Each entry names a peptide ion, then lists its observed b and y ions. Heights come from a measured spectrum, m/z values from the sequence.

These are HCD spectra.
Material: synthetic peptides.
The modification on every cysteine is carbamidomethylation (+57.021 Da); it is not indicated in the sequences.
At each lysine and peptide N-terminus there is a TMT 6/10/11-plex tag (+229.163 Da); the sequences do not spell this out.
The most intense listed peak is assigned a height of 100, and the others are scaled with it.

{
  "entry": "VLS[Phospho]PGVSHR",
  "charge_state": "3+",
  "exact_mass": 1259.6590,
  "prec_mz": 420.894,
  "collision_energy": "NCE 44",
  "msms": [[156.59,10,"y(2)++"],[175.12,89,"y(1)"],[200.11,5,"y(3)++"],[312.18,17,"y(2)"],[329.24,100,"b(1)"],[399.21,74,"y(3)"],[442.32,17,"b(2)"],[498.28,16,"y(4)"],[555.30,41,"y(5)"],[652.35,2,"y(6)"]]
}

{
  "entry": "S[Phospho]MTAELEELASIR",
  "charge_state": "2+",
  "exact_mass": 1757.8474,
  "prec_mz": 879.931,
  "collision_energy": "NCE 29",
  "msms": [[175.12,60,"y(1)"],[288.20,17,"y(2)"],[375.24,27,"y(3)"],[397.17,100,"b(1)"],[446.27,24,"y(4)"],[559.36,57,"y(5)"],[688.40,37,"y(6)"],[817.44,34,"y(7)"],[829.34,40,"b(5)"],[930.53,42,"y(8)"],[942.42,24,"b(6)"],[1059.57,28,"y(9)"],[1071.46,18,"b(7)"],[1130.61,45,"y(10)"],[1200.51,21,"b(8)"],[1231.65,35,"y(11)"],[1362.69,65,"y(12)"]]
}

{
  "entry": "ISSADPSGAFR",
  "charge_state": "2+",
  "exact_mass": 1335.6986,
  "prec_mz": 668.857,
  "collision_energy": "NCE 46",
  "msms": [[175.12,40,"y(1)"],[322.19,5,"y(2)"],[343.25,20,"b(1)"],[393.22,3,"y(3)"],[430.29,12,"b(2)"],[450.25,6,"y(4)"],[517.32,14,"b(3)"],[537.28,3,"y(5)"],[588.36,11,"b(4)"],[634.33,100,"y(6)"],[703.38,44,"b(5)"],[887.47,1,"b(7)"],[944.49,2,"b(8)"],[994.46,1,"y(10)"]]
}

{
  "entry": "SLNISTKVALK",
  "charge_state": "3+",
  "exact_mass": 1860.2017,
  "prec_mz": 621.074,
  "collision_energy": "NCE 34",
  "msms": [[376.28,50,"y(1)"],[560.40,50,"y(3)"],[601.88,100,"b(7)++"],[602.91,50,"y(7)++"],[651.41,50,"b(8)++"],[659.47,50,"y(4)"]]
}

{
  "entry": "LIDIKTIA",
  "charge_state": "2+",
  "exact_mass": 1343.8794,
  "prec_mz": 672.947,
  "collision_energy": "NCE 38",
  "msms": [[203.14,3,"y(2)"],[343.25,70,"b(1)"],[456.34,30,"b(2)"],[521.36,30,"b(5)++"],[571.37,100,"b(3)"],[571.88,51,"b(6)++"],[628.42,41,"b(7)++"],[661.44,21,"y(4)"],[684.45,21,"b(4)"],[774.53,52,"y(5)"],[889.56,24,"y(6)"],[1002.64,34,"y(7)"]]
}

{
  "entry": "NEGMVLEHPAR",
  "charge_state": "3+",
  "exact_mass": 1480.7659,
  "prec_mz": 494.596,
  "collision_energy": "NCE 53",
  "msms": [[175.12,51,"y(1)"],[240.64,1,"y(4)++"],[246.16,7,"y(2)"],[343.21,44,"y(3)"],[344.21,49,"b(1)"],[473.26,59,"b(2)"],[480.27,12,"y(4)"],[530.28,100,"b(3)"],[609.31,4,"y(5)"],[661.32,34,"b(4)"],[722.39,2,"y(6)"],[760.39,4,"b(5)"]]
}

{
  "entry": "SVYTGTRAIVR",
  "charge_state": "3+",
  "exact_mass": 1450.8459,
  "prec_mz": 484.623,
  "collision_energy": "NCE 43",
  "msms": [[175.12,100,"y(1)"],[274.19,12,"y(2)"],[307.71,3,"y(5)++"],[317.20,35,"b(1)"],[358.23,11,"y(6)++"],[386.74,6,"y(7)++"],[387.27,15,"y(3)"],[416.27,81,"b(2)"],[437.27,6,"y(8)++"],[458.31,34,"y(4)"],[497.78,29,"b(7)++"],[518.80,9,"y(9)++"],[533.30,20,"b(8)++"],[568.33,8,"y(10)++"],[579.33,35,"b(3)"],[589.84,20,"b(9)++"],[639.37,12,"b(10)++"],[680.38,10,"b(4)"],[737.40,11,"b(5)"],[994.55,4,"b(7)"]]
}

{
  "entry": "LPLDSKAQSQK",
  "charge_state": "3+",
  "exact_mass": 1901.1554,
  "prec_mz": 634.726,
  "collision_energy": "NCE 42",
  "msms": [[343.25,100,"b(1)"],[376.28,32,"y(1)"],[440.31,3,"b(2)"],[504.33,10,"y(2)"],[553.39,4,"b(3)"],[556.86,3,"b(6)++"],[574.36,3,"y(6)++"],[591.37,25,"y(3)"],[592.38,13,"b(7)++"],[617.88,26,"y(7)++"],[656.41,2,"b(8)++"],[668.42,19,"b(4)"],[675.39,4,"y(8)++"],[719.42,12,"y(4)"],[731.94,2,"y(9)++"],[755.45,3,"b(5)"],[780.46,23,"y(10)++"],[790.46,14,"y(5)"]]
}

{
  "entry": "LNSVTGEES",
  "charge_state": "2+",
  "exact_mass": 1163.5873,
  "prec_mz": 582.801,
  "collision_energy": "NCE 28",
  "msms": [[106.05,8,"y(1)"],[235.09,16,"y(2)"],[343.25,9,"b(1)"],[364.14,7,"y(3)"],[421.16,4,"y(4)"],[522.20,8,"y(5)"],[544.33,26,"b(3)"],[643.40,94,"b(4)"],[744.45,72,"b(5)"],[801.47,51,"b(6)"],[930.51,100,"b(7)"]]
}

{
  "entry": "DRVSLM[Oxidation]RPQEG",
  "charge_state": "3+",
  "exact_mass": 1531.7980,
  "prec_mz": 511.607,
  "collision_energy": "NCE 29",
  "msms": [[205.08,13,"y(2)"],[251.15,100,"b(2)++"],[300.69,11,"b(3)++"],[344.20,26,"b(4)++"],[345.20,51,"b(1)"],[400.75,30,"b(5)++"],[430.19,51,"y(4)"],[474.26,30,"b(6)++"],[552.31,32,"b(7)++"],[586.29,23,"y(5)"],[594.81,15,"y(10)++"],[600.84,21,"b(8)++"],[733.33,23,"y(6)"],[846.41,9,"y(7)"]]
}